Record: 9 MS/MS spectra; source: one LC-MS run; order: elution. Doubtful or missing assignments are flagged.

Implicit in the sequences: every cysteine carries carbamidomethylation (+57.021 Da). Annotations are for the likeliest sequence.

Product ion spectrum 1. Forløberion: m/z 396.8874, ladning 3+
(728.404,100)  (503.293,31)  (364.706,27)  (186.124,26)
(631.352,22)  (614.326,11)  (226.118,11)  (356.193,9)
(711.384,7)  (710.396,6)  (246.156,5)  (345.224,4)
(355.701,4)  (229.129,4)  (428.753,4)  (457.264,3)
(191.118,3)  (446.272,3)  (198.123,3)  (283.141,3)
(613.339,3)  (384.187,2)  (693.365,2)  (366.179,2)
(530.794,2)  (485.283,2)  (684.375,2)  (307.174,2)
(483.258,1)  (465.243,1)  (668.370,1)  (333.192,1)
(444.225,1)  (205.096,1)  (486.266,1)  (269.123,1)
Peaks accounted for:
246.156 → y2
345.224 → y3
446.272 → y4
503.293 → y5
631.352 → y6
728.404 → y7
364.706 → y7(2+)
428.753 → y8(2+)
457.264 → y9(2+)
530.794 → y10(2+)
229.129 → y2-NH3
485.283 → y5-H2O
486.266 → y5-NH3
613.339 → y6-H2O
614.326 → y6-NH3
307.174 → y6-H2O(2+)
710.396 → y7-H2O
711.384 → y7-NH3
355.701 → y7-H2O(2+)
356.193 → y7-NH3(2+)
444.225 → b5-NH3
186.124 → GK internal
198.123 → PQ-CO internal
205.096 → FG internal
226.118 → PQ internal
283.141 → PQG internal
333.192 → FGK internal
384.187 → PQGT internal
483.258 → PQGTV internal
Likeliest peptide: GAFGKPQGTVAR 0.99
Calculated monoisotopic mass: 1187.6411 Da
Intensity explained: 96%
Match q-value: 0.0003
Order taken from the database: G1-A2, A11-R12

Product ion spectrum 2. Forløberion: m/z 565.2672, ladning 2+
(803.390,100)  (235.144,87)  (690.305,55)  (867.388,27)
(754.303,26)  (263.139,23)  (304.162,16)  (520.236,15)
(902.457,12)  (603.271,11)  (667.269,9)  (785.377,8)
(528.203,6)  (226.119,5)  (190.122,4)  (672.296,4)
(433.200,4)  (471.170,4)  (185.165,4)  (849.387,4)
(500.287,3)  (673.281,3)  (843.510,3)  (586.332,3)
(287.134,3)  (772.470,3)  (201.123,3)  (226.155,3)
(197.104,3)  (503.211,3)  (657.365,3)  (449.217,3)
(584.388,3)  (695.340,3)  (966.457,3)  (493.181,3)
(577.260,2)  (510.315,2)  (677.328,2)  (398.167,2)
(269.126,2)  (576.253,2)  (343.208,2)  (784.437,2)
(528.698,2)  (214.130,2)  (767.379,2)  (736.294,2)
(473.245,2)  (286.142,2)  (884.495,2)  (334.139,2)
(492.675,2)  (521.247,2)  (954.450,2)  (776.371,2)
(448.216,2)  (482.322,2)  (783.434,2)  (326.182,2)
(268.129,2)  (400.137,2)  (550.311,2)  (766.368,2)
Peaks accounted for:
304.162 → y2
433.200 → y3
520.236 → y4
667.269 → y5
334.139 → y5(2+)
754.303 → y6
867.388 → y7
966.457 → y8
263.139 → b2
287.134 → y2-NH3
503.211 → y4-NH3
603.271 → y5-CH4SO
690.305 → y6-CH4SO
736.294 → y6-H2O
803.390 → y7-CH4SO
902.457 → y8-CH4SO
235.144 → a2
201.123 → LS internal
Likeliest peptide: YVLSM[Oxidation]SEER 0.99
Calculated monoisotopic mass: 1128.5121 Da
Intensity explained: 76%
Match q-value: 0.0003
Order taken from the database: E8-R9

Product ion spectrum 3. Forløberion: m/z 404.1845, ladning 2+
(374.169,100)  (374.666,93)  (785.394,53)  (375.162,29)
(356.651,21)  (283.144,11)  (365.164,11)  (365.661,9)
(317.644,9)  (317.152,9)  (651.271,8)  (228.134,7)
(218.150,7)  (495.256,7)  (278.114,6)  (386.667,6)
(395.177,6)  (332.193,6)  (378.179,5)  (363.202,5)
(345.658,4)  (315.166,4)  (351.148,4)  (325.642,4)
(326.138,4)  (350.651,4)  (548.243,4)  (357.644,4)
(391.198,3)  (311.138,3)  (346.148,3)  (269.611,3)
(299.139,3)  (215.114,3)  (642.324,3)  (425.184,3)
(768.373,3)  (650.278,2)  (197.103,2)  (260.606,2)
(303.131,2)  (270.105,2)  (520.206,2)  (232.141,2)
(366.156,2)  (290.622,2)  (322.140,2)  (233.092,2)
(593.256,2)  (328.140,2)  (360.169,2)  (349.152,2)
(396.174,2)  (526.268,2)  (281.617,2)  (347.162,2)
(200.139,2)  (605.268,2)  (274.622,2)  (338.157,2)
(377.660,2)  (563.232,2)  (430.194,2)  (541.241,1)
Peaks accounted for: none made
Likeliest peptide: none found

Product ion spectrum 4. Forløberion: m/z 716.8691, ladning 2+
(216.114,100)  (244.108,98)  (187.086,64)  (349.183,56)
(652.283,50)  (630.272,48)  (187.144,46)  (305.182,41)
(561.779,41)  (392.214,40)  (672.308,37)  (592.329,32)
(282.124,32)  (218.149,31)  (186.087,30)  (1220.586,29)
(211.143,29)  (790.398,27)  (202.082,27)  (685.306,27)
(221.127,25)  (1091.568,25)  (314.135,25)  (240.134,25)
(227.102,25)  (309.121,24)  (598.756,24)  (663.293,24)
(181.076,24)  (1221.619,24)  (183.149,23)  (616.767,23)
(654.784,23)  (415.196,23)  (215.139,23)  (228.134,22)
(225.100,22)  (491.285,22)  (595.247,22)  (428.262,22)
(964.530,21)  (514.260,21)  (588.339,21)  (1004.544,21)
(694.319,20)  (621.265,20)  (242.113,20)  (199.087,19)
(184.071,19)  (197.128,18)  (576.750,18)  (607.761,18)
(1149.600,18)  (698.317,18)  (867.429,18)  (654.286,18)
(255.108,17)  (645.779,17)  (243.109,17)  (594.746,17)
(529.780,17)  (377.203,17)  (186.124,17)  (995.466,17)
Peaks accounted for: none made
Likeliest peptide: no confident match

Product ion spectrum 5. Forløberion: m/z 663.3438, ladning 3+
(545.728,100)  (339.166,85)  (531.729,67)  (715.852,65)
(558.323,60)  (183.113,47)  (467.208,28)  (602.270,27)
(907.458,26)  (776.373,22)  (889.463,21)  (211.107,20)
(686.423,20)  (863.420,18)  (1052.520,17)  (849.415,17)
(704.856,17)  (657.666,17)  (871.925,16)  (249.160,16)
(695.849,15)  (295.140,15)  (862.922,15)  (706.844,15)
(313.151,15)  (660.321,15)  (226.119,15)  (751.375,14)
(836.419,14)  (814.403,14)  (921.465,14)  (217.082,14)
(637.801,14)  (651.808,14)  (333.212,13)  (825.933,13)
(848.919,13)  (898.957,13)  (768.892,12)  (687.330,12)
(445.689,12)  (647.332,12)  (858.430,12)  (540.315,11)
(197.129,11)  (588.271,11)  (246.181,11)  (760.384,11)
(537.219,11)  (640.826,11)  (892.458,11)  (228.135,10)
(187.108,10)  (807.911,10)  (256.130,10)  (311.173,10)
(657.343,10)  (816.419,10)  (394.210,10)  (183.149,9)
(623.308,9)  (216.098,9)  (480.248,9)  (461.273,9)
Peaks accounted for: none made
Likeliest peptide: no confident match

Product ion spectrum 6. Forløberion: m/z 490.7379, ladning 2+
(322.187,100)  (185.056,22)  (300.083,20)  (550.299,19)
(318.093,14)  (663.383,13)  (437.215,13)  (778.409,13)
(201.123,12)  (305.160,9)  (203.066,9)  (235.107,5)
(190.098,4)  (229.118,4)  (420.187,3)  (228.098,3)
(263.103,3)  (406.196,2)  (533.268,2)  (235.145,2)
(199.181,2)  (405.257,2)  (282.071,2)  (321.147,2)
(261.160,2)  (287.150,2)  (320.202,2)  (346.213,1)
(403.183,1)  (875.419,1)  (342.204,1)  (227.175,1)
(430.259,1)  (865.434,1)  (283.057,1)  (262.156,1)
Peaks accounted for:
322.187 → y2
437.215 → y3
550.299 → y4
663.383 → y5
778.409 → y6
865.434 → y7
203.066 → b2
318.093 → b3
305.160 → y2-NH3
420.187 → y3-NH3
533.268 → y4-NH3
185.056 → b2-H2O
300.083 → b3-H2O
199.181 → II-CO internal
201.123 → DI-CO internal
227.175 → II internal
229.118 → DI internal
235.107 → DF-CO internal
263.103 → DF internal
342.204 → DII internal
Likeliest peptide: DSDIIDFR 0.99
Calculated monoisotopic mass: 979.4611 Da
Intensity explained: 90%
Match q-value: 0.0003
Order taken from the database: F7-R8

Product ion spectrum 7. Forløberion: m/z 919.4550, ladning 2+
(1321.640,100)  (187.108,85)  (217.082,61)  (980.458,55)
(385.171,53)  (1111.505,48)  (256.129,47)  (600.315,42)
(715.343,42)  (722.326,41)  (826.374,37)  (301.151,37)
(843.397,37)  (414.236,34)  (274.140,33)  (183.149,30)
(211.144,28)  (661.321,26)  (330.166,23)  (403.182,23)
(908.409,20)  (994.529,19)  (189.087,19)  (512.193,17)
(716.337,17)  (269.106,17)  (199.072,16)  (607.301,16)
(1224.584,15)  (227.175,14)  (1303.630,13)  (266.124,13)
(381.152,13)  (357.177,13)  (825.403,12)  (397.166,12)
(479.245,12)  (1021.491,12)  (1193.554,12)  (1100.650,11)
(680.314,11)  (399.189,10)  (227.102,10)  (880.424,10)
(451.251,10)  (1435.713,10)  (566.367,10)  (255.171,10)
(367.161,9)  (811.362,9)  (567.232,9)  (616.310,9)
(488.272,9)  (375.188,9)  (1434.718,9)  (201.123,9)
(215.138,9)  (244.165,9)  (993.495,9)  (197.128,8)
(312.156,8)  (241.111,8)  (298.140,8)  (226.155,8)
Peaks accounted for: none made
Likeliest peptide: no peptide assigned

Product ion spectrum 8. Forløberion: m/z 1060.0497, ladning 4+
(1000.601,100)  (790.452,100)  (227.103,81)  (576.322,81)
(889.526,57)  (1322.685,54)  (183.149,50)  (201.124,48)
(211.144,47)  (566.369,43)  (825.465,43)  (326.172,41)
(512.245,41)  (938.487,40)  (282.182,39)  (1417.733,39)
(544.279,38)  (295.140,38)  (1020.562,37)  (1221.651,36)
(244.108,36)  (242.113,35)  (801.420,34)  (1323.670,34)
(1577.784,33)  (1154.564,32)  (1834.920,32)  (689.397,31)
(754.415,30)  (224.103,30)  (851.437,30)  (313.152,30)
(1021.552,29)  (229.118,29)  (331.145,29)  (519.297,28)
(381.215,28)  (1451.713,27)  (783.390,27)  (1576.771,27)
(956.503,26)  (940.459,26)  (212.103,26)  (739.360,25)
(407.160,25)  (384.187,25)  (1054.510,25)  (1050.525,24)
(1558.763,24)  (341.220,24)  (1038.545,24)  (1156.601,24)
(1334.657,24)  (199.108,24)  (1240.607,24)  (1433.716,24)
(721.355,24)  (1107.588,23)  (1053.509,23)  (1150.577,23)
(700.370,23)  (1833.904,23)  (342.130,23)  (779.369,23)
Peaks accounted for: none made
Likeliest peptide: unidentified

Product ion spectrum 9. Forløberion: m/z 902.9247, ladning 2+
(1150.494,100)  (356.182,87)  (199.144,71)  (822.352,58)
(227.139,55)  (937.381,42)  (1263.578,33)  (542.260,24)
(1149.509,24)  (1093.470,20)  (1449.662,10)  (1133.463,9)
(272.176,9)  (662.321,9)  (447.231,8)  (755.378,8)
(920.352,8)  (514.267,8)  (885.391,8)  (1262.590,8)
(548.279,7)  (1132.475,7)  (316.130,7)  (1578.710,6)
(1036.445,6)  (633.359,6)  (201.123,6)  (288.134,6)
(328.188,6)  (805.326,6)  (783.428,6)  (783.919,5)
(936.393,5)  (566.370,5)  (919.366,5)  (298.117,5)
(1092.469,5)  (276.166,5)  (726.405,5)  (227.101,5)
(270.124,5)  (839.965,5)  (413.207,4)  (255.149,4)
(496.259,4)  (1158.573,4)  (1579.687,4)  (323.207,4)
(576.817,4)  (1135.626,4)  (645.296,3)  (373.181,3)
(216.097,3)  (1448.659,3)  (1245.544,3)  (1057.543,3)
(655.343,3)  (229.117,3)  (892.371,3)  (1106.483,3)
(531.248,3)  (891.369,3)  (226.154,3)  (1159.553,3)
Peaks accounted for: none made
Likeliest peptide: no peptide assigned

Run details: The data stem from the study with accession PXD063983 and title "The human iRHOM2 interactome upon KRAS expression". Organism(s): Homo sapiens. Conditions of this sample: material: cells (anti-HA immunoprecipitate); genotype: empty vector; treatment: KRAS G12V expression; medium: DMEM high glucose with 10% FBS; extract: anti-HA pull-down, on-bead tryptic digest. The proteins had been digested by trypsin. Recorded with HCD fragmentation (instrument: Q Exactive).